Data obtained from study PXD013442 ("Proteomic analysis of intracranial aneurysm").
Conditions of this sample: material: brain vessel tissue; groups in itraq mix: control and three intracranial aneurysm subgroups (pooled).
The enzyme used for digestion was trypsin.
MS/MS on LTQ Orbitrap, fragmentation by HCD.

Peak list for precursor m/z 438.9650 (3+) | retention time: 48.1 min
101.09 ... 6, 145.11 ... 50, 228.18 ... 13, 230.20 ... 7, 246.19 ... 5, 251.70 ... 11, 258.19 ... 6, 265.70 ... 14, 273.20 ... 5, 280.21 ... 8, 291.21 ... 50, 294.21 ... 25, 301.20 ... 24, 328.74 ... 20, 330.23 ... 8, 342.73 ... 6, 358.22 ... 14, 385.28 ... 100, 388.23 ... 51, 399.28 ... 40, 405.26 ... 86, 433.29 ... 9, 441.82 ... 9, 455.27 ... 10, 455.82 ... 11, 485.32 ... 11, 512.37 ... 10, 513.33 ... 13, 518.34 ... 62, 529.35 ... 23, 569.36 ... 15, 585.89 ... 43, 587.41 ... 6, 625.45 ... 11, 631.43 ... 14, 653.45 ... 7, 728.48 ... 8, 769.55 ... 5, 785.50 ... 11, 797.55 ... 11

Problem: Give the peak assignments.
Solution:
405.26,y2
518.34,y3
388.23,y2-NH3
145.11,cleaved tag
291.21,y1
399.28,b5²⁺
294.21,b3²⁺
529.35,y7²⁺
631.43,y4
265.70,b2²⁺
455.82,b6²⁺
785.50,y6
797.55,b5
433.29,precursor-NH3³⁺
330.23,internal K(+144.10)G
728.48,y5
230.20,a1
342.73,b4²⁺
258.19,b1
587.41,b3
273.20,y1-H2O
769.55,a5

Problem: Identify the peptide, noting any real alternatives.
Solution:
1) (+144.10)-LK(+144.10)GPLLNK(+144.10) [99%]

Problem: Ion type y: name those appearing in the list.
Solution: y1, y2, y3, y4, y5, y6 and y7.

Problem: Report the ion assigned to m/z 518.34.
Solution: m/z 518.34 = y3; the last 3 residues (LNK), charge 1+.